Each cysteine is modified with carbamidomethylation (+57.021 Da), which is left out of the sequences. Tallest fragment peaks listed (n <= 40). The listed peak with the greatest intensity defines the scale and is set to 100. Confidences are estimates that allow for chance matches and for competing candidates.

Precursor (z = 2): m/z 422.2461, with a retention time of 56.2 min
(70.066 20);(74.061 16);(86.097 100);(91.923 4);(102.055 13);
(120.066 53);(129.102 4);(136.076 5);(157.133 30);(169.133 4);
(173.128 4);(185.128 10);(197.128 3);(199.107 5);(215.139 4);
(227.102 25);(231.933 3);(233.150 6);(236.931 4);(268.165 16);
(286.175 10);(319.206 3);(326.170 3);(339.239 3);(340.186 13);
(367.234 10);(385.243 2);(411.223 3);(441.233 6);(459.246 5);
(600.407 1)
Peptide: ALTVPELT
Confidence: firm
Molecular formula: C38H66N8O13; Mass error: +3.2 ppm; Cleavages seen: 5 of 7; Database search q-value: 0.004
Assigned peaks:
70.07  immonium P
74.06  immonium T
86.10  immonium L/I
102.06  y1-H2O
120.07  y1
157.13  a2
169.13  internal-VP-CO
185.13  b2
197.13  internal-VP
199.11  internal-PE-CO
215.14  y2-H2O
227.10  internal-PE
233.15  y2
268.17  b3-H2O
286.18  b3
326.17  internal-VPE
340.19  internal-PEL
367.23  b4-H2O
385.24  b4
441.23  y4-H2O
459.25  y4

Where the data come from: Proteins were proteolysed with trypsin. Data were collected on Q Exactive HF.